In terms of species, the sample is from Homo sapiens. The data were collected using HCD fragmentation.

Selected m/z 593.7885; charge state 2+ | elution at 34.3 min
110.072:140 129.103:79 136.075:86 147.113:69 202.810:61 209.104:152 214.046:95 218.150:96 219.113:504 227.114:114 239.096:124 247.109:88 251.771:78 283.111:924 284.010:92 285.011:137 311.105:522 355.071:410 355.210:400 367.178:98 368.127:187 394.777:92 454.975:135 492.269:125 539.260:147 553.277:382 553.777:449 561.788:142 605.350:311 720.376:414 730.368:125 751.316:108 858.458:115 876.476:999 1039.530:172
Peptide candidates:
1) M(+15.99)YGVDLHHAK - confident
Modifications: oxidation on M1
Calculated mass: 1185.5601 Da
Intensity explained: 61%
Neutral mass: 1185.562 Da
Peaks accounted for: 147.113 is y1, 218.150 is y2, 355.210 is y3, 492.269 is y4, 605.350 is y5, 720.376 is y6, 876.476 is y8, 1039.530 is y9, 311.105 is b2, 368.127 is b3, 129.103 is y1-H2O, 858.458 is y8-H2O, 247.109 is b2-CH4SO, 283.111 is a2, 561.788 is precursor-CH4SO^2+, 209.104 is HA internal, 110.072 is Imm-H, 136.075 is Imm-Y